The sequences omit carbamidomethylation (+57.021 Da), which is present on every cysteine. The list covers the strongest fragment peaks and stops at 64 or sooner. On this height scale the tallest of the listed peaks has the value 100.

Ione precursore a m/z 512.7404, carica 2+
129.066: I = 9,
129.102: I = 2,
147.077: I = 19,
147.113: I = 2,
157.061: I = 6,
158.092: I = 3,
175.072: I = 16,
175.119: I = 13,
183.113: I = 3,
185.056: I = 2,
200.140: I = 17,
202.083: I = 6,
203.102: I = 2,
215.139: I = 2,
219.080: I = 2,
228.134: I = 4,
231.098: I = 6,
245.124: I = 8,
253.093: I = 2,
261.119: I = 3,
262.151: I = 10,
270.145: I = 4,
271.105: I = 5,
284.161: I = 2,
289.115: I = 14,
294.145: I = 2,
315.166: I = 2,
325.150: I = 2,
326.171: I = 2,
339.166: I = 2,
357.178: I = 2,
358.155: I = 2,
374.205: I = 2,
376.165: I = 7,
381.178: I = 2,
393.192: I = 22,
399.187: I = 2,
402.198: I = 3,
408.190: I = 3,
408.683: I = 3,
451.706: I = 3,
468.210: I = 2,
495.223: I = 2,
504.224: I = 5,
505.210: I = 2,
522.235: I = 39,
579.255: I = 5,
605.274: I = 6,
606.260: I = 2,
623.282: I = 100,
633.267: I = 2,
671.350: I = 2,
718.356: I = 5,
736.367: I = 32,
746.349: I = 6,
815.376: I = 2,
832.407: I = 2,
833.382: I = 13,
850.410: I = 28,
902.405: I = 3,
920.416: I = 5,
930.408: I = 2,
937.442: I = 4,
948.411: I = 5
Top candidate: SSNLTEMSR
Assignment confidence: very high, 99%
Modified residues: none
Formula: C39H69N13O17S
Bonds covered: 8 of 8
Protein: Talin-1 (TLN1, Q9Y490)
Protein's organism: Homo sapiens
Neutral mass: 1023.466 Da
Peak labels: a2 = 147.077, b2-H2O = 157.061, y1-NH3 = 158.092, b2 = 175.072, y1 = 175.119, internal-NL-CO = 200.140, internal-SN = 202.083, internal-TE-CO = 203.102, internal-LT = 215.139, internal-MS = 219.080, internal-NL = 228.134, internal-TE = 231.098, y2-NH3 = 245.124, a3 = 261.119, y2 = 262.151, b3-H2O = 271.105, b3 = 289.115, internal-SNL = 315.166, a4 = 374.205, y3-NH3 = 376.165, y3 = 393.192, b4 = 402.198, prec-NH3(2+) = 504.224, y4-NH3 = 505.210, y4 = 522.235, y5-H2O = 605.274, y5-NH3 = 606.260, y5 = 623.282, y6-H2O = 718.356, y6 = 736.367, y7-H2O = 832.407, y7-NH3 = 833.382, y7 = 850.410, y8-NH3 = 920.416, y8 = 937.442

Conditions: organism=Homo sapiens. Experimental condition: clinical group: histologically normal; time: adult; material: monocytes; extract: basic reversed-phase peptide fractionation; method: basic reversed-phase fractionation, LTQ Orbitrap Elite; fraction: 14. Tandem mass spectra were obtained by HCD.